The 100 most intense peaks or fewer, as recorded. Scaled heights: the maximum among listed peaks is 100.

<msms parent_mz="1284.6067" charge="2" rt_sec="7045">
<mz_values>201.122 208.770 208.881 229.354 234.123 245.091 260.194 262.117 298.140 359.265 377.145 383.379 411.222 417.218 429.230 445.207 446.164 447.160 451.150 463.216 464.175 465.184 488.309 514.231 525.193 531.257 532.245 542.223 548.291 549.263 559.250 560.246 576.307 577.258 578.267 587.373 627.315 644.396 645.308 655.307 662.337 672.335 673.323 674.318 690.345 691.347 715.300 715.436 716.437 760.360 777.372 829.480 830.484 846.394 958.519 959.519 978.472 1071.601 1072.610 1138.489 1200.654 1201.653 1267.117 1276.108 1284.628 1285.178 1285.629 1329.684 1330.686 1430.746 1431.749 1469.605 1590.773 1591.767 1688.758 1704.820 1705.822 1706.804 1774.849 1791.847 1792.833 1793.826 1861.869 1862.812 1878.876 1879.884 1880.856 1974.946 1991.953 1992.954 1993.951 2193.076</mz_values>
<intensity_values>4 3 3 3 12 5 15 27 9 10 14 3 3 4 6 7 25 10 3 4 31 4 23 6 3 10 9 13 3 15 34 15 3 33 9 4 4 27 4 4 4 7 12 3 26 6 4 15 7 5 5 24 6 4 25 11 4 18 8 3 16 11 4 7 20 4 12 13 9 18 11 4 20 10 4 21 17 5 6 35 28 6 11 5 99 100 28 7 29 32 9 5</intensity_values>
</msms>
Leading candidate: NFDSLISSNC(cam)TEELENAGVEVLK (0.99)
Intensity explained: 79%
Backbone bonds with an ion: 20 of 22
From protein: Glutathione reductase (Gsr, A0A3L7IJ87)
Residues: 245-267
Protein's organism: Cricetulus griseus
Residues the ladder does not order: N1-F2, L22-K23
Peaks accounted for:
- y17+i, 1879.884
- y17, 1878.876
- y16, 1791.847
- b5-H2O, 559.250
- b5, 577.258
- y18+i, 1992.954
- b4, 464.175
- y18, 1991.953
- y6, 644.396
- b2, 262.117
- b6, 690.345
- b4-H2O, 446.164
- y9, 958.519
- y8, 829.480
- y4, 488.309
- y15, 1704.820
- y14, 1590.773
- y10, 1071.601
- y13, 1430.746
- y15+i, 1705.822
- y11, 1200.654
- a5, 549.263
- y2, 260.194
- y7, 715.436
- b3, 377.145
- y12, 1329.684
- a2, 234.123
- b6-NH3, 673.323
- y17-NH3, 1861.869
- y13+i, 1431.749
- y11+i, 1201.653
- y9+i, 959.519
- y14+i, 1591.767
- b4-NH3, 447.160
- y3, 359.265
- y18+2i, 1993.951
- y12+i, 1330.686
- b5+i, 578.267
- y10+i, 1072.610
- b6-H2O, 672.335
- y18-NH3, 1974.946
- y7+i, 716.437
- precursor-NH3²⁺, 1276.108
- y16-NH3, 1774.849
- y8+i, 830.484
- b6+i, 691.347
- internal-DSLI, 429.230
- b7-NH3, 760.360
- b7, 777.372
- b2-NH3, 245.091
- internal-SL, 201.122
- internal-FDSL, 463.216
- y5, 587.373
- b8-H2O, 846.394
- b10, 1138.489

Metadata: Taxonomy: Cricetulus griseus. The sample: strain: CHO-K1 (monoclonal antibody producing); material: cells; medium: SFM-II; treatment: temperature shift to 31 °C. Proteolysis was carried out with trypsin. Instrument used: Orbitrap Eclipse. Fragmentation used: HCD.